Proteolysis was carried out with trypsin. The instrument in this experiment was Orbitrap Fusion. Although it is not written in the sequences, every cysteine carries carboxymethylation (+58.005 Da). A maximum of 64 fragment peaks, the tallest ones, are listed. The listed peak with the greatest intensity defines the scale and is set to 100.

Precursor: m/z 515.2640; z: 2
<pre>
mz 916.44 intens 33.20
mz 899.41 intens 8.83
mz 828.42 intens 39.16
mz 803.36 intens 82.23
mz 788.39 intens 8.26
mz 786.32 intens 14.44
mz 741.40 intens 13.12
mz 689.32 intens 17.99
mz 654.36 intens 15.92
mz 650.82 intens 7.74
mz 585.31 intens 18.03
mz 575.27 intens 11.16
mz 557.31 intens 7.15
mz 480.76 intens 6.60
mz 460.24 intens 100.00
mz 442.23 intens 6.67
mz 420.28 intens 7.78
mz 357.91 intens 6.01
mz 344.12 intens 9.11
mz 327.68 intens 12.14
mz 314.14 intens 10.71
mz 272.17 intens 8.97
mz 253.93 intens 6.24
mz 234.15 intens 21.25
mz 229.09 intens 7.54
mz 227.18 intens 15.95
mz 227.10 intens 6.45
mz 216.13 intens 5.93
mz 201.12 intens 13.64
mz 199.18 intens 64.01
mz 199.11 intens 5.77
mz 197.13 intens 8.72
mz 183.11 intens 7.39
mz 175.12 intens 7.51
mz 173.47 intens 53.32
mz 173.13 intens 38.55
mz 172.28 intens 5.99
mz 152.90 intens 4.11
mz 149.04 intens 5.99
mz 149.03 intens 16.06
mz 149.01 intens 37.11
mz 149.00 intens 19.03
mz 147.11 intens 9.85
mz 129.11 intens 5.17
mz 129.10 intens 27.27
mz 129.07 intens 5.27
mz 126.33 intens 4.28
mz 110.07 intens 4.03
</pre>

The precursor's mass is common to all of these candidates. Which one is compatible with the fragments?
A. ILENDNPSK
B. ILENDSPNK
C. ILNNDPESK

Answer: C
Matches among the b and y ions: 5 for A, 4 for B and 8 for C.

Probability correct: 99%
Peak identities: 460.24 y4, 803.36 y7, 199.18 a2, 916.44 y8, 129.10 y1-18, 234.15 y2, 689.32 y6, 227.18 b2, 786.32 y7-17, 575.27 y5, 314.14 internal-PES, 147.11 y1, 344.12 internal-NND, 899.41 y8-17, 229.09 internal-NN, 442.23 y4-18, 227.10 internal-PE, 216.13 y2-18, 199.11 internal-PE-28